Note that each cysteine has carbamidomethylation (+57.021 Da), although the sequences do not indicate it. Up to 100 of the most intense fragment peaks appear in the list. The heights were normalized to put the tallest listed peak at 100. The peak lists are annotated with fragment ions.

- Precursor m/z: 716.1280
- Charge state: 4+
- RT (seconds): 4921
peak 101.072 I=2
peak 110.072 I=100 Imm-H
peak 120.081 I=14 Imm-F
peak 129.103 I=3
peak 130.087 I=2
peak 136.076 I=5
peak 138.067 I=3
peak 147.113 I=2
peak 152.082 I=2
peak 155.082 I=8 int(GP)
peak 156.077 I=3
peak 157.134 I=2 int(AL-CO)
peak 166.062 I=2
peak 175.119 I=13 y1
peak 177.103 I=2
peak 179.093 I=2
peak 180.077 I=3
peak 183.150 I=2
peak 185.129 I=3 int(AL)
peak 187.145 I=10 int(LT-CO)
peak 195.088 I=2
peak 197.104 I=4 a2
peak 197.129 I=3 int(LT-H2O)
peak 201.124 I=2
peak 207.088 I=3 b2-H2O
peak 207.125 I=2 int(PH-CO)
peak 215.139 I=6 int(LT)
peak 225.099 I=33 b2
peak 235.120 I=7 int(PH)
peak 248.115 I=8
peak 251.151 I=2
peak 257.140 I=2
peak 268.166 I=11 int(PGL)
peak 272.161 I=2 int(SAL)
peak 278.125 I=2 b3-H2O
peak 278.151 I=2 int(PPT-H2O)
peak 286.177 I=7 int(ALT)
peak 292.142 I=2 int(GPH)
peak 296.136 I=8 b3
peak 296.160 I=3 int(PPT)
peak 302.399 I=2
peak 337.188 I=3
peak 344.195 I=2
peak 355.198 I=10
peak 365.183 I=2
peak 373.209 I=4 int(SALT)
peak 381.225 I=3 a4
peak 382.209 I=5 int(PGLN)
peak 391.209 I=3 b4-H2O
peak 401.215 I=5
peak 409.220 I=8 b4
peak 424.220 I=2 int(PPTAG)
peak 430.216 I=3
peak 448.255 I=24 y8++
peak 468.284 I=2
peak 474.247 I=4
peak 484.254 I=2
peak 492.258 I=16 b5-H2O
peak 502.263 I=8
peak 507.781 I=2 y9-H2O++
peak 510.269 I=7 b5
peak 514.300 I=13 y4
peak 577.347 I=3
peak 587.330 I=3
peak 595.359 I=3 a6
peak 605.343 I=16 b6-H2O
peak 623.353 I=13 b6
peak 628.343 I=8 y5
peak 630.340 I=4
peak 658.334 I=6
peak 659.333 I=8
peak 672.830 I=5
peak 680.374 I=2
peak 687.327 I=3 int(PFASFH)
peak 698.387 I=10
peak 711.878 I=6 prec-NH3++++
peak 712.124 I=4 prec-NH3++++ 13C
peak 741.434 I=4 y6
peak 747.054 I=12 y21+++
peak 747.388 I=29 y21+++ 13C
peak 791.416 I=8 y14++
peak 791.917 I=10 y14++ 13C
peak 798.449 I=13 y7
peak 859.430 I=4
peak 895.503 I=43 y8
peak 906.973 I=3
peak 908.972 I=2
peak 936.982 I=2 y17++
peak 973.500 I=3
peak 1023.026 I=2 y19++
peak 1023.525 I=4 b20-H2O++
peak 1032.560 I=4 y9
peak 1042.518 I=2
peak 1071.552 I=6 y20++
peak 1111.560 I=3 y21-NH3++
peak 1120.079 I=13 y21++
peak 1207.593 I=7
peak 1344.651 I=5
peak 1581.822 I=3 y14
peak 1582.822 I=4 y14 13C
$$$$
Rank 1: HSALTIPPTAGPHPFASFHPGLNPLER [99%]
Modifications: none | Calculated mass: 2860.4773 Da | Precursor mass error: +2.0 ppm | Bonds covered: 16 of 26 | Measured neutral mass: 2860.483 Da

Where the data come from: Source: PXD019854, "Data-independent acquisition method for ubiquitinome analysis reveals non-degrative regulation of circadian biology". Source species: Homo sapiens. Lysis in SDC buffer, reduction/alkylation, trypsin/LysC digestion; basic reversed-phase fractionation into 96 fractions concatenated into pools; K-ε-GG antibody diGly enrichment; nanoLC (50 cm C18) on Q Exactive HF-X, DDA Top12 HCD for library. Conditions of this sample: strain: U2OS; material: cells; treatment: MG132 (proteasome inhibitor); dose: 10 µM; time: 4 h; medium: DMEM with 10% fetal bovine serum; extract: diGly (K-ε-GG) antibody enrichment; fraction: pool P2. Proteins were digested with trypsin. The fragments were produced by HCD.